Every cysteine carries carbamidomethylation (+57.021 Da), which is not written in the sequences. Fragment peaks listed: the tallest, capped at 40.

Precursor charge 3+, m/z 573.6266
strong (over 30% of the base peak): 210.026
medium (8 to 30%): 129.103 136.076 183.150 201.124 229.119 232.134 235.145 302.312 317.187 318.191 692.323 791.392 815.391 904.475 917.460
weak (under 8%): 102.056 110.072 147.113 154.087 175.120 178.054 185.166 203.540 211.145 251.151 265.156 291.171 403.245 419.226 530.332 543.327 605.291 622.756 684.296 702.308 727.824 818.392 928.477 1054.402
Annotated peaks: y_8 at 692.323 | y_9 at 791.392 | y_1-H2O at 129.103 | b_7 at 815.391 | y_10 at 904.475 | y_7 at 605.291 | b_6 at 702.308 | y_5 at 419.226 | y_1 at 147.113 | b_8 at 928.477 | b_6-H2O at 684.296 | immonium E at 102.056
Ranking:
#1 DEKNQSIIVSGESGAGK, probable, 90%
Modifications: none; Chemical formula: C70H119N21O29; Calculated monoisotopic mass: 1717.8483 Da; Precursor error: +5.6 ppm; Cleavages seen: 7 of 16; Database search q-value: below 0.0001; Source protein: Unconventional myosin-Vb (MYO5B, A0A3Q1MKF2); Location: 153-169; Species: Bos taurus

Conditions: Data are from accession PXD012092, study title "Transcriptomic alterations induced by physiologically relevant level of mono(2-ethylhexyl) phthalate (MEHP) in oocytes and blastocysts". Sampled organism(s): Bos taurus. Pooled oocytes lysed in 8 M urea, reduced, alkylated, trypsin digested, desalted on Oasis HLB; nanoAcquity UPLC with a T3 HSS C18 column and a 155 min gradient; Q Exactive HF, DDA Top20. The sample: material: in vitro matured oocytes (pool of 200). Proteins were digested with trypsin.